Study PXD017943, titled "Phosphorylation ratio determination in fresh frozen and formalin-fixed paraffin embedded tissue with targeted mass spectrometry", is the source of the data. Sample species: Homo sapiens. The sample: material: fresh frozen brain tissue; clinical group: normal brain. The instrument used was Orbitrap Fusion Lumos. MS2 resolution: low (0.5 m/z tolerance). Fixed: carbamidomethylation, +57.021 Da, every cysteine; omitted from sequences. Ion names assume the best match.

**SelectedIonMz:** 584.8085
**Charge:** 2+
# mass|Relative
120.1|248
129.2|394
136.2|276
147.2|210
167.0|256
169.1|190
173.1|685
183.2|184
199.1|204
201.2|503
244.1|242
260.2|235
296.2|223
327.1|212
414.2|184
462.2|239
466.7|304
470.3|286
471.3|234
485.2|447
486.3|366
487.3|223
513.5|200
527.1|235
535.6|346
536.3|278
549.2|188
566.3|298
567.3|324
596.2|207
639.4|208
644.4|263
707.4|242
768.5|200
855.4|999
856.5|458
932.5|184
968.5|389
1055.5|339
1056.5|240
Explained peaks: y1 +K = 147.2 | b4 = 414.2 | y1-18 = 129.2 | b3-17 = 296.2 | b6-18 = 566.3 | b7-98(2+) = 327.1 | b8-98 = 768.5 | y4-18 or b6-17 = 567.3 | prec-98(2+) = 535.6
Likeliest peptide: KIATIGS[+79.9663]DRK (confidence 0.98)
Chemical formula: C46H86N15O18P
Explained intensity: 20%
Source protein: Peptidylprolyl isomerase domain and WD repeat-containing protein 1 (PPWD1, Q96BP3)
Residues: 294-303
Precursor neutral mass: 1167.602 Da
Residues the ladder does not order: K1-T4, I5-R9